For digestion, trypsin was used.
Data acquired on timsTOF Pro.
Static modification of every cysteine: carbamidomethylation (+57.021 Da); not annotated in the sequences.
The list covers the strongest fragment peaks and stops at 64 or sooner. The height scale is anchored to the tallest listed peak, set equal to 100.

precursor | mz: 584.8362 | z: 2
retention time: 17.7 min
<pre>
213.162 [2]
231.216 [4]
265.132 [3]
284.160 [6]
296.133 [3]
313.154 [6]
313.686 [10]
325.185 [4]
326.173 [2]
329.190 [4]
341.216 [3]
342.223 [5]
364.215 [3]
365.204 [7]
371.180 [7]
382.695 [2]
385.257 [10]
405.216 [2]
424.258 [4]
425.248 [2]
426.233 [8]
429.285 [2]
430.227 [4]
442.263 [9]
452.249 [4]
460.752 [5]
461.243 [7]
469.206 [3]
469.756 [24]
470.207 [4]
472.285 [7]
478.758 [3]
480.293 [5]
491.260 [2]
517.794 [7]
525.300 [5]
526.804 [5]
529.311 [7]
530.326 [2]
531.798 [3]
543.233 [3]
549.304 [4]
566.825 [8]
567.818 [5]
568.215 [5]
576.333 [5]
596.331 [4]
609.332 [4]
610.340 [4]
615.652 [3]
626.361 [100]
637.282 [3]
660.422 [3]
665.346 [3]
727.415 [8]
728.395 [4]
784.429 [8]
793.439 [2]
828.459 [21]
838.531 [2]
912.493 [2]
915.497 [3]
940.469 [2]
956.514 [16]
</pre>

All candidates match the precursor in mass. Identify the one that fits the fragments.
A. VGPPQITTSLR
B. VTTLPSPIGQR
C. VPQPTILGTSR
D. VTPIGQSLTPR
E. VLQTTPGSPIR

VLQTTPGSPIR (E). Matched b and y ions stand at 0 for A, 1 for B, 1 for C, 1 for D and 14 for E.

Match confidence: almost certain
Marked peaks: {"b2": 213.162, "y6^2": 313.686, "b3": 341.216, "y7^2": 364.215, "y3": 385.257, "b4-18": 424.258, "b4": 442.263, "PGSPI internal": 452.249, "y9-18^2": 469.756, "y4": 472.285, "y9^2": 478.758, "b5-18": 525.300, "y5": 529.311, "prec-17^2": 576.333, "y6-17": 609.332, "y6": 626.361, "y7": 727.415, "b8": 784.429, "y8": 828.459, "y9": 956.514}